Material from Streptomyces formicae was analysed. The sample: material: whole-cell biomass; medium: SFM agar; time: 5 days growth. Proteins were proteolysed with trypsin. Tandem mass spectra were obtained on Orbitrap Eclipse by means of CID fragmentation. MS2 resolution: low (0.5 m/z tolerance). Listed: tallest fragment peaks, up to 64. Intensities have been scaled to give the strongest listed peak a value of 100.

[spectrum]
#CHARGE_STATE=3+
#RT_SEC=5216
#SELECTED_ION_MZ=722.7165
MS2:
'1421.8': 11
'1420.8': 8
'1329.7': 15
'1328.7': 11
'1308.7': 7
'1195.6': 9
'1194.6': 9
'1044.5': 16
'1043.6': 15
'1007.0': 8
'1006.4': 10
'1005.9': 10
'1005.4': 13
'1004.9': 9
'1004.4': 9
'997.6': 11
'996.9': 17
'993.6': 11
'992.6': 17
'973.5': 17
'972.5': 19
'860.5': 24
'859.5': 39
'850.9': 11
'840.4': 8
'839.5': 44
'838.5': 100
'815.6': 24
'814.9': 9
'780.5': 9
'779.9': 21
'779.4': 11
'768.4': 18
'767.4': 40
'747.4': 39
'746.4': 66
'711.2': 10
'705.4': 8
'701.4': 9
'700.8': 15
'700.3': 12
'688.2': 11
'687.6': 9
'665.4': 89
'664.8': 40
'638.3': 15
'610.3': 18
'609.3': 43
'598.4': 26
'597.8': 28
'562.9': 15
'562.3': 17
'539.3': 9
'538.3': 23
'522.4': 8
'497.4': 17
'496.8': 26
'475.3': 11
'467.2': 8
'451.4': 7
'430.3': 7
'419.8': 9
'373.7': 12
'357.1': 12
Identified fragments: y6(2+) at 373.7 | y7(2+) at 430.3 | y3 at 467.2 | b2 at 475.3 | y9(2+) at 522.4 | y4 at 538.3 | y4 M+1 at 539.3 | b8(2+) at 562.3 | b9(2+) at 597.8 | y5 at 609.3 | y5 M+1 at 610.3 | b3 at 638.3 | y12(2+) at 664.8 | y13(2+) at 700.3 | b11(2+) at 711.2 | y6 at 746.4 | y6 M+1 at 747.4 | b4 at 767.4 | b4 M+1 at 768.4 | b12(2+) at 779.9 | b13(2+) at 814.9 | b5 at 838.5 | b5 M+1 at 839.5 | b14(2+) at 850.9 | y7 at 859.5 | y7 M+1 at 860.5 | y8 at 972.5 | b7 at 992.6 | b7 M+1 at 993.6 | y9 at 1043.6 | b9 at 1194.6 | b9 M+1 at 1195.6 | y12 at 1328.7 | b11 at 1420.8
Peptide: (tmtpro)-GIYEAPGMALLHAAYER
P(correct): 0.99
PTMs: a TMTpro tag on the N-terminus
Calculated mass: 2165.1264 Da
Precursor mass error: +0.6 ppm
Explained intensity: 63%
Bond coverage: 12 of 16
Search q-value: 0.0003
Species: Streptomyces formicae
Neutral mass: 2165.128 Da
Order not shown by the fragments: G1-I2, P6-G7, Y15-R17